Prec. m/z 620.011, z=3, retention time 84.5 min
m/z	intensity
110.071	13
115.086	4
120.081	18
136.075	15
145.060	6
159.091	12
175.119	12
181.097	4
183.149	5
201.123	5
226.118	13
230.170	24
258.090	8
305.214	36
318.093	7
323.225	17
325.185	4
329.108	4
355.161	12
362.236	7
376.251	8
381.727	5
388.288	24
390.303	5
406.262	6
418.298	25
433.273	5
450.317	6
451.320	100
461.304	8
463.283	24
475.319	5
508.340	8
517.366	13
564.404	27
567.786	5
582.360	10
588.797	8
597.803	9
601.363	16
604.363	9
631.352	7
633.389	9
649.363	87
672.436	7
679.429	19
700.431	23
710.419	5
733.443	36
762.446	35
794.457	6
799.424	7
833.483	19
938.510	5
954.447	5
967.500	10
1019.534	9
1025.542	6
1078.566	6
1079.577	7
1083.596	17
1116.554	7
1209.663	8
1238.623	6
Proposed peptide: (+304.21)-GTWLASGSDDLK(+304.21), 99%
PTMs: a TMTpro tag on the N-terminus and a TMTpro tag on K12
Elemental formula: C70[13C]14H134N16[15N]4O26
Theoretical neutral mass: 1857.0129 Da
From protein: DDB1- and CUL4-associated factor 8 (Dcaf8, Q8N7N5)
Residues: 199-210
Measured neutral mass: 1857.011 Da
Residues whose order the peaks leave open: G7-S8
Peak assignments: 451.320 y1; 564.404 y2; 679.429 y3; 794.457 y4; 938.510 y6; 1025.542 y7; 1209.663 y9; 362.236 b1; 463.283 b2; 649.363 b3; 762.446 b4; 833.483 b5; 1078.566 y8-H2O; 631.352 b3-H2O; 145.060 internal-SG; 318.093 internal-SDD; 159.091 Imm-W; 305.214 tag ion; 1079.577 y8-H2O isotope

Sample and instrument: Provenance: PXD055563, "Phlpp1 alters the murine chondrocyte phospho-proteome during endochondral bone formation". Sample: Mus musculus. Conditions of this sample: material: chondrocytes; extract: total protein (unenriched); fraction: 07. The protein sample was treated with trypsin for digestion. The measurements were made on Orbitrap Fusion Lumos.